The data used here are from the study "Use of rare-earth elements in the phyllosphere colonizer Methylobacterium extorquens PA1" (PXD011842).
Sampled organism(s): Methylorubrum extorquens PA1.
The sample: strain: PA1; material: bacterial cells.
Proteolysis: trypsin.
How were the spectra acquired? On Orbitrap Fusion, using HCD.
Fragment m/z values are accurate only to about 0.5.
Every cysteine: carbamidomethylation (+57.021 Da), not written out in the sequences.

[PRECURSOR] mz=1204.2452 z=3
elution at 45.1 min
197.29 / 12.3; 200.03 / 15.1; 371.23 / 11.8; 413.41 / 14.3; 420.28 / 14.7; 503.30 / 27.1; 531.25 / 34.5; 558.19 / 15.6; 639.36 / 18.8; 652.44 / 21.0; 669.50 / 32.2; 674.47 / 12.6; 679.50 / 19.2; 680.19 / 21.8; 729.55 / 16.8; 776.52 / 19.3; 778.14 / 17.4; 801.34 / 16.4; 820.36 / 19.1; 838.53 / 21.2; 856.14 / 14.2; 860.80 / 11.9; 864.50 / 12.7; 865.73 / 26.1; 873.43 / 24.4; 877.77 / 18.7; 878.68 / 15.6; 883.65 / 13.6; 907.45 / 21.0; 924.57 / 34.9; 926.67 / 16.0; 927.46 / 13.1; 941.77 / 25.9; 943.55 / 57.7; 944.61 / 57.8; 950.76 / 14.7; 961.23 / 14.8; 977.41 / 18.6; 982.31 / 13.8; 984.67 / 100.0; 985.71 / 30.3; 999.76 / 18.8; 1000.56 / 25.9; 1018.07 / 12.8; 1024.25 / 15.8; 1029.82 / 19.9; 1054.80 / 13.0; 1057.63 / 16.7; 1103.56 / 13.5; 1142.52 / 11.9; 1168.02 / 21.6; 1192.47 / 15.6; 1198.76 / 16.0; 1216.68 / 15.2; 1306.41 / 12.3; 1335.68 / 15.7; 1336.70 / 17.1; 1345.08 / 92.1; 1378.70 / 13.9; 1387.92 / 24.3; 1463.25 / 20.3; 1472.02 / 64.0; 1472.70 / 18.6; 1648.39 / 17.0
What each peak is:
* 200.03 = a2 or y2-H2O
* 413.41 = b5
* 669.50 = b7
* 820.36 = b9-NH3
* 864.50 = y19-H2O^2 or y28^3
* 873.43 = y19^2
* 907.45 = b10-NH3
* 924.57 = b10 or b20-H2O^2
* 977.41 = y10
* 1024.25 = y33^3
* 1168.02 = b26^2
* 1216.68 = y26^2
* 1335.68 = b15
* 1378.70 = a16 or y30-H2O^2
* 1387.92 = y30^2
* 1472.02 = y32^2
Putative peptide: NLAGGQQPASPGTVGAMNN[Deamidated]VGAGQGVGNKPGSDQTSSAK
Probability correct: 15%
Could also be: NLAGGQQPASPGTVGAMN[Deamidated]NVGAGQGVGNKPGSDQTSSAK (prob. 15%); NLAGGQQPASPGTVGAMNNVGAGQGVGN[Deamidated]KPGSDQTSSAK (prob. 10%); something unlisted (prob. 60%)
The fragments leave the site open.
Neutral mass: 3609.714 Da